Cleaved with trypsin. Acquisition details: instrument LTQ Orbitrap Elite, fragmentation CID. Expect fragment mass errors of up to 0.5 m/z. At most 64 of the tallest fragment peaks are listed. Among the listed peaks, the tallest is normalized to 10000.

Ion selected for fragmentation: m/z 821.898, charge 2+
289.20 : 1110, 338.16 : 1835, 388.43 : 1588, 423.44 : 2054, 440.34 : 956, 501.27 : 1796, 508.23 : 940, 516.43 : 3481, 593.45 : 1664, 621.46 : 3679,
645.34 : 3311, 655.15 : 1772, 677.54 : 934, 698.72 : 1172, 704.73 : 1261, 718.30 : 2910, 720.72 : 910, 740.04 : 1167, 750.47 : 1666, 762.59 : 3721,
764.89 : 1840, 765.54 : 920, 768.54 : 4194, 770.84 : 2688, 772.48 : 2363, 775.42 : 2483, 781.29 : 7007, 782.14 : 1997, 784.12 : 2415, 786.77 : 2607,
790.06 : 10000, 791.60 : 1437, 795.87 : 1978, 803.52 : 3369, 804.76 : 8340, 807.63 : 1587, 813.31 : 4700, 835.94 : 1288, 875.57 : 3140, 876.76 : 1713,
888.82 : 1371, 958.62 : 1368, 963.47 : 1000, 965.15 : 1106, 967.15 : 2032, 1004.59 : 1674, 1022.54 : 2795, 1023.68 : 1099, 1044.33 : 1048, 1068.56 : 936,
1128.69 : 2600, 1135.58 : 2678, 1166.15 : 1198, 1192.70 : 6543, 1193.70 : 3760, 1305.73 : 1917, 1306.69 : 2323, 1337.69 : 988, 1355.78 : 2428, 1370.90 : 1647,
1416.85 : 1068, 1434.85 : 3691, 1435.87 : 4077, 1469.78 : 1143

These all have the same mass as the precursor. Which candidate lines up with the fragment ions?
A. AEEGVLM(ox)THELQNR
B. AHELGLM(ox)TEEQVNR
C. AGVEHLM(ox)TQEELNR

Answer B: AHELGLM(ox)TEEQVNR. Matched b and y ions per candidate: 4 for A, 17 for B and 4 for C.

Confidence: almost certain
Ion assignments: y2 at 289.20 | b3 at 338.16 | y3 at 388.43 | a4 at 423.44 | b5 at 508.23 | y4 at 516.43 | a6 at 593.45 | b6 at 621.46 | y5 at 645.34 | b7-18 at 750.47 | b7 at 768.54 | y13^2+ at 786.77 | precursor-18^2+ at 813.31 | y7 at 875.57 | y7 M+1 at 876.76 | y8-18 at 1004.59 | y8 at 1022.54 | y8 M+1 at 1023.68 | y9 at 1135.58 | y10 at 1192.70 | y10 M+1 at 1193.70 | y11 at 1305.73 | b12-17 at 1337.69 | y12-18 at 1416.85 | y12 at 1434.85 | y12 M+1 at 1435.87